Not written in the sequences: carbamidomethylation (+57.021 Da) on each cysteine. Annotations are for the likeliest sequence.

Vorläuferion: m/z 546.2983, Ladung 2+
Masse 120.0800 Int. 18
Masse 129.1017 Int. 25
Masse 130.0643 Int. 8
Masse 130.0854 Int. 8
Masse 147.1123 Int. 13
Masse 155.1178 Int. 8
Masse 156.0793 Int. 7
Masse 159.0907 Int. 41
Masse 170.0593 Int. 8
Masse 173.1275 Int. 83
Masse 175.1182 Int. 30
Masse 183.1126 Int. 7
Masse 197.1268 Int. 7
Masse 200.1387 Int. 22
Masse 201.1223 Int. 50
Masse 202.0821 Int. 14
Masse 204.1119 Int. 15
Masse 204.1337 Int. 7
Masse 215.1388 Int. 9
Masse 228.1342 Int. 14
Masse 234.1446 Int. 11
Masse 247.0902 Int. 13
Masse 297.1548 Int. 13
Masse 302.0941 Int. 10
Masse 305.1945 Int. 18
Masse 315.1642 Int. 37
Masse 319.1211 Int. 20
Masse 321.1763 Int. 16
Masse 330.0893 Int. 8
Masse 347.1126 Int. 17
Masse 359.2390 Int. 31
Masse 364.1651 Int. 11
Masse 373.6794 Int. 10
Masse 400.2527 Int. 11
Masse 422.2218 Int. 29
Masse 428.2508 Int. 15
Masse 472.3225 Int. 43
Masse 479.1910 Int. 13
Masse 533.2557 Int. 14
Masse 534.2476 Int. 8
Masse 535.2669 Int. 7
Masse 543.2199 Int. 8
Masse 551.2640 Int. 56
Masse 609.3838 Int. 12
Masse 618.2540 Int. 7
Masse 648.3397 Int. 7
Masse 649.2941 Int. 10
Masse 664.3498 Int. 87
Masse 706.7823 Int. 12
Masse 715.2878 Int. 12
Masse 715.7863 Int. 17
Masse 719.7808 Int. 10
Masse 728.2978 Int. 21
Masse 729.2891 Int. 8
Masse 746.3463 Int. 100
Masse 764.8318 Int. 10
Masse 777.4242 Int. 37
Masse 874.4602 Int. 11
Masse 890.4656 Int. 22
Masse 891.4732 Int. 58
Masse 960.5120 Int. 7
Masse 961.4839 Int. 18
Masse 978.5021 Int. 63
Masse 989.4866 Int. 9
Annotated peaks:
- y1 +K, 147.1123
- y2 +S, 234.1446
- y3 +S, 321.1763
- y4 +T, 422.2218
- y5 +E, 551.2640
- y6 +I, 664.3498
- y7 +L, 777.4242
- y8 +N, 891.4732
- y9 +S, 978.5021
- b2 +LS, 201.1223
- b3 +N, 315.1642
- b4 +L, 428.2508
- y1-H2O, 129.1017
- y1-NH3, 130.0854
- y5-H2O, 533.2557
- y8-NH3, 874.4602
- y9-NH3, 961.4839
- b2-H2O, 183.1126
- b3-H2O, 297.1548
- a2, 173.1275
- a4, 400.2527
- internal NL-CO, 200.1387
- internal SN, 202.0821
- internal NL, 228.1342
Rank 1: LSNLIETSSK (0.99)
PTMs: none | Formula: C46H82N12O18 | Theoretical neutral mass: 1090.5870 Da | Precursor mass error: -4.5 ppm | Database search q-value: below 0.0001 | Neutral mass: 1090.582 Da

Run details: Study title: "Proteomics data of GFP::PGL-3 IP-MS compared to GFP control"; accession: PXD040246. The sample was taken from Caenorhabditis elegans. The sample: material: embryos; treatment: heat stress (26 °C); extract: GFP-Trap immunoprecipitation. Peptides were produced with trypsin as the protease. Fragmentation: HCD; instrument: Orbitrap Exploris 480.